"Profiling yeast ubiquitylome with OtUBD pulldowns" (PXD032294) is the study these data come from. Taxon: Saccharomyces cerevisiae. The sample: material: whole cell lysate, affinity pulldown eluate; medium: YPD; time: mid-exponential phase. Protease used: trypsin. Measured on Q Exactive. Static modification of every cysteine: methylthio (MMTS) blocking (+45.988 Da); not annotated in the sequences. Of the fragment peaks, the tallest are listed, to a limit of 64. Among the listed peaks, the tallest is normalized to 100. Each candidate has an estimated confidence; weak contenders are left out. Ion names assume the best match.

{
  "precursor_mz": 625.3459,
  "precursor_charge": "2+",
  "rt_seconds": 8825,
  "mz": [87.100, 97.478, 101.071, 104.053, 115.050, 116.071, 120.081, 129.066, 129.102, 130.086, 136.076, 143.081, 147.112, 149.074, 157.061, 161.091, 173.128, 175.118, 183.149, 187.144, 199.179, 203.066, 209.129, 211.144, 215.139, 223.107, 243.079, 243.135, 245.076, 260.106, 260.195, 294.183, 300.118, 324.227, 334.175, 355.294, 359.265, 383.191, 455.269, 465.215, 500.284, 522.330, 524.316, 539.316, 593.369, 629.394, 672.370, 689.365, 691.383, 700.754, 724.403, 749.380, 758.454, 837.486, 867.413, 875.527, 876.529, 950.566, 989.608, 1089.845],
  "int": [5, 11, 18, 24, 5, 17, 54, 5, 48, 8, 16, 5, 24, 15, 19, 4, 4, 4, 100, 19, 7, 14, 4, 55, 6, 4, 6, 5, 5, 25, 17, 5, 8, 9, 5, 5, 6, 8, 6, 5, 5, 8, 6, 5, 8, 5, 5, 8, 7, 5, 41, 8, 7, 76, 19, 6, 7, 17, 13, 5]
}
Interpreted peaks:
mz,ion
147.112,y1
260.195,y2
359.265,y3
522.330,y4
593.369,y5
724.403,y6
837.486,y7
950.566,y8
524.316,y9++
203.066,b2
300.118,b3
129.102,y1-H2O
130.086,y1-NH3
324.227,int. PIL
334.175,int. AYV
455.269,int. PILM
465.215,int. MAYV
689.365,int. PILMAY
104.053,M immonium
136.076,Y immonium
Sequences that fit:
- SDPILMAYVLK	very strong
Modifications: none; Precursor mass error: -1.2 ppm; Matched intensity: 40%; Neutral mass: 1248.677 Da